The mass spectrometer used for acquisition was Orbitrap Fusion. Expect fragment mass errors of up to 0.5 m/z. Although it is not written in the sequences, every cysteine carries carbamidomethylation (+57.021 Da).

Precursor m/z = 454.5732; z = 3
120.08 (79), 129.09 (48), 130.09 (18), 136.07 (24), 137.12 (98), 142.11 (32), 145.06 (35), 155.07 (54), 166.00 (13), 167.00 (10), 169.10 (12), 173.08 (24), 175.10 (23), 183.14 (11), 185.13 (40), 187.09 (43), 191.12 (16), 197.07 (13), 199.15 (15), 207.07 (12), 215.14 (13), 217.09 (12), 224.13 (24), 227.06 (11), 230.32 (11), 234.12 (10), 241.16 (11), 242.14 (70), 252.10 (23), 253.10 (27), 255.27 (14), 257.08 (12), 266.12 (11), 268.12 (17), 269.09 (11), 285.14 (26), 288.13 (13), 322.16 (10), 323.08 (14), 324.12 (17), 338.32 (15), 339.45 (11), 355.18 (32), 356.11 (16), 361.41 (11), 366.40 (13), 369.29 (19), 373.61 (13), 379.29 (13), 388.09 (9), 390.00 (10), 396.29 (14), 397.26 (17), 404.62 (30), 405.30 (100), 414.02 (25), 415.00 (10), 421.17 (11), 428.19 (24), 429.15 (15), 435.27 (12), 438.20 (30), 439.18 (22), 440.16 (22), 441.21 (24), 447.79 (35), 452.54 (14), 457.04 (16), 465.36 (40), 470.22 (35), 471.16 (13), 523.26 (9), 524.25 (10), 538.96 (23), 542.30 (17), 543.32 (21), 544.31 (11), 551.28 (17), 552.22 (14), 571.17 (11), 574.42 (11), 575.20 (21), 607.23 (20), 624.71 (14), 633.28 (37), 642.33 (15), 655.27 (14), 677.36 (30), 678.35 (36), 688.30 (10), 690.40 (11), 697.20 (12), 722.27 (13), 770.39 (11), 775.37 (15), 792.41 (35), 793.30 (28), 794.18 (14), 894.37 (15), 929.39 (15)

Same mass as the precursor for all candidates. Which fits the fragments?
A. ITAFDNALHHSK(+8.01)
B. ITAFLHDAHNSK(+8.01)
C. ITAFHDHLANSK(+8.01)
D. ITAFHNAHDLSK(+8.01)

D - ITAFHNAHDLSK(+8.01). Totals of matched b and y ions: 9 for A, 10 for B, 13 for C and 15 for D.

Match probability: 99%
Matched peaks: 155.07 y1 | 242.14 y2 | 355.18 y3 | 470.22 y4 | 607.23 y5 | 678.35 y6 | 792.41 y7 | 929.39 y8 | 465.36 y8²⁺ | 538.96 y9²⁺ | 574.42 y10²⁺ | 215.14 b2 | 137.12 y1-H2O | 224.13 y2-H2O | 197.07 b2-H2O | 268.12 b3-H2O | 187.09 a2 | 120.08 immonium F | 471.16 y4 iso1